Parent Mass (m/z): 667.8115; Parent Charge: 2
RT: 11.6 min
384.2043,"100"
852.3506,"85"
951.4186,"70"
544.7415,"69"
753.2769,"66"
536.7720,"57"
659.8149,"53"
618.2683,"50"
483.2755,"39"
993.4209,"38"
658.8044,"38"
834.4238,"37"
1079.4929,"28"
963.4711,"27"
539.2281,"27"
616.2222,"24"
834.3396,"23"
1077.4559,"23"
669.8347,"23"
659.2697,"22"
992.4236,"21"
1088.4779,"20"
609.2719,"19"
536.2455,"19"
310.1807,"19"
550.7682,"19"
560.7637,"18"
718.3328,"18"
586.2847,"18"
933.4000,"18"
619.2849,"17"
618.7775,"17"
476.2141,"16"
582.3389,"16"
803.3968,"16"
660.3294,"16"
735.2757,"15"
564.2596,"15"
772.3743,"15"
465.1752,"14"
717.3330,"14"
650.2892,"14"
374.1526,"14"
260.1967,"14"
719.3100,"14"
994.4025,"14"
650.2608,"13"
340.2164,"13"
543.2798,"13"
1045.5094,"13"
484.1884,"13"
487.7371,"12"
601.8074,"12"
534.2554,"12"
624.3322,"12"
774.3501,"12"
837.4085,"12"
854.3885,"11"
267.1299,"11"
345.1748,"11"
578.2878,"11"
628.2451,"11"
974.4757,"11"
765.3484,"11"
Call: VFHVVHDEHTD (very high, 99%)
Elemental formula: C59H83N17O19
Mass error: +2.5 ppm
Bonds covered: 8 of 10
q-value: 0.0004
Order not shown by the fragments: V1-F2, T10-D11
Ions assigned:
384.20	b3
476.21	y8++
483.28	b4
544.74	y9++
550.77	b9++
582.34	b5
609.27	y10-H2O++
616.22	y5
658.80	p-H2O++
735.28	y6-H2O
753.28	y6
834.34	y7-H2O
834.42	b7
852.35	y7
933.40	y8-H2O
951.42	y8
963.47	b8
1088.48	y9

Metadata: Sample source (organism): Adineta vaga. Experimental condition: material: whole animal soluble protein extract. Cleaved with trypsin. MS instrument: timsTOF Pro.